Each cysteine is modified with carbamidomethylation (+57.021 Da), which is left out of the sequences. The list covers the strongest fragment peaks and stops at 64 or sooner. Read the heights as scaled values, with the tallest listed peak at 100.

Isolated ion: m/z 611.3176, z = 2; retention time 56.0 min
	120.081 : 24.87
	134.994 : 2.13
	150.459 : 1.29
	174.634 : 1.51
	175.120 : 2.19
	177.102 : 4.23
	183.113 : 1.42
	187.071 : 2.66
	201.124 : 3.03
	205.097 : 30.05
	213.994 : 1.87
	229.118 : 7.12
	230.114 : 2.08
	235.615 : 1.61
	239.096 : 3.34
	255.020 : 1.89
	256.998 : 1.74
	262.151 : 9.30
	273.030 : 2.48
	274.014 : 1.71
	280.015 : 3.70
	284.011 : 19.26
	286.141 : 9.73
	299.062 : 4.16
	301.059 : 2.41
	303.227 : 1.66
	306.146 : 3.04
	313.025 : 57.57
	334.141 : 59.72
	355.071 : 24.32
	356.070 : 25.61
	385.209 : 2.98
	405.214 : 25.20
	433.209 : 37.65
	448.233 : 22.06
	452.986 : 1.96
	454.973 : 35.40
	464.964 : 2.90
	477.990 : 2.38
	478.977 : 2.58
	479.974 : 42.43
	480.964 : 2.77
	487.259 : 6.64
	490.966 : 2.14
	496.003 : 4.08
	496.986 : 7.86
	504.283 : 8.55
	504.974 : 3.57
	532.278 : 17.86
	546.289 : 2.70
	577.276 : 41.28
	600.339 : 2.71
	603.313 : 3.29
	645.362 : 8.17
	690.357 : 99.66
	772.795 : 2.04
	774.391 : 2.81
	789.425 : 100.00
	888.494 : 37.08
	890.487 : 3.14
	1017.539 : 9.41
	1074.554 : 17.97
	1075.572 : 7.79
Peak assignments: 175.120 y1, 262.151 y2, 448.233 y3, 577.276 y4, 690.357 y5, 789.425 y6, 888.494 y7, 1017.539 y8, 1074.554 y9, 205.097 b2, 334.141 b3, 433.209 b4, 532.278 b5, 645.362 b6, 177.102 a2, 306.146 a3, 405.214 a4, 504.283 a5, 187.071 int GE, 201.124 int EV-CO, 229.118 int EV, 286.141 int GEV, 385.209 int GEVV, 120.081 F immonium
Peptide matches:
1. FGEVVLEWSR | very strong, 99%
Modifications: none; Mass error: +1.4 ppm; Share of listed intensity explained: 66%; Bond coverage: 9 of 9; Protein match: N-acetylglucosamine-1-phosphotransferase subunits alpha/beta (GNPTAB, Q3T906); Taxon: Homo sapiens; Precursor neutral mass: 1220.621 Da

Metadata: Organism: Homo sapiens. Spectra were acquired by HCD fragmentation.